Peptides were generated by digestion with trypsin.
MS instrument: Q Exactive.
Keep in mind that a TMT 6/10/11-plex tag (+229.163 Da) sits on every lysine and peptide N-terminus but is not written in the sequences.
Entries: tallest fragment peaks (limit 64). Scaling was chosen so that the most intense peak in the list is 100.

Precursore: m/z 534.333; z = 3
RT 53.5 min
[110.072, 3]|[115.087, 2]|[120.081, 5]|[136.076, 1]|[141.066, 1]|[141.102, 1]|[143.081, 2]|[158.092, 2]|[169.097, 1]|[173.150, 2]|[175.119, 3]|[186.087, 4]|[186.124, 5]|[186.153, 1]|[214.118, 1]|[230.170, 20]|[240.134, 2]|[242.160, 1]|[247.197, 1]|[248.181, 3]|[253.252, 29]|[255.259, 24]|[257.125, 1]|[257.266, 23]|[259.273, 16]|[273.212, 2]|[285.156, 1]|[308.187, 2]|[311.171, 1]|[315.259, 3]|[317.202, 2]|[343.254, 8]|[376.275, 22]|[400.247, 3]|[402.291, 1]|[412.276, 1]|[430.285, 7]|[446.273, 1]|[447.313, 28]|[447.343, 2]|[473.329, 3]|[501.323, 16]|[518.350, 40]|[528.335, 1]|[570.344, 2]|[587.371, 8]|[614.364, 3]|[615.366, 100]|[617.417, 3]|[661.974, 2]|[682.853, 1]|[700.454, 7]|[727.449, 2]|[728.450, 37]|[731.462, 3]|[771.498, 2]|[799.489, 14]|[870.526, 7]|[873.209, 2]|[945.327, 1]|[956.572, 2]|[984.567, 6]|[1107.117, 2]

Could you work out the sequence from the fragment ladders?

The precursor ion (m/z 534.333, charge 3+) has a neutral mass of 1599.977 Da.

y ions, from the C-terminus, starting at water plus a proton (19.018):
y1 376.275: +357.257 = K(+229.16)
y2 447.313: +71.038 = A
y3 518.350: +71.037 = A
y4 617.417: +99.067 = V
y5 731.462: +114.045 = N
From the last y ion to the intact peptide (MH+): 869.52 = a gap (residues unknown)

b ions: N-terminus first, starting mass one proton (1.007):
b1 343.254: +342.247 = L/I with the terminal +229.16
b2 430.285: +87.031 = S
b3 501.323: +71.038 = A
b4 615.366: +114.043 = N
b5 728.450: +113.084 = L/I
b6 799.489: +71.039 = A
b7 870.526: +71.037 = A
b8 984.567: +114.041 = N

Peptide match ISANIAANVAAK; calc. mass 1599.971 Da. The steps do not tell L from I, so the letters chosen there are not shown by the ladders.

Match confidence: 99%
Labelled peaks:
| m/z | ion |
|---|---|
| 115.087 | internal AA-CO |
| 143.081 | internal AA |
| 158.092 | internal AN-CO |
| 186.087 | internal AN |
| 186.124 | internal NV-CO |
| 214.118 | internal NV |
| 230.170 | cleaved tag |
| 257.125 | internal AAN |
| 285.156 | internal ANV |
| 315.259 | a1 |
| 343.254 | b1 |
| 376.275 | y1 |
| 402.291 | a2 |
| 412.276 | b2-H2O |
| 430.285 | b2 |
| 447.313 | y2 |
| 473.329 | a3 |
| 501.323 | b3 |
| 518.350 | y3 |
| 587.371 | a4 |
| 615.366 | b4 |
| 617.417 | y4 |
| 700.454 | a5 |
| 728.450 | b5 |
| 731.462 | y5 |
| 799.489 | b6 |
| 870.526 | b7 |
| 956.572 | a8 |
| 984.567 | b8 |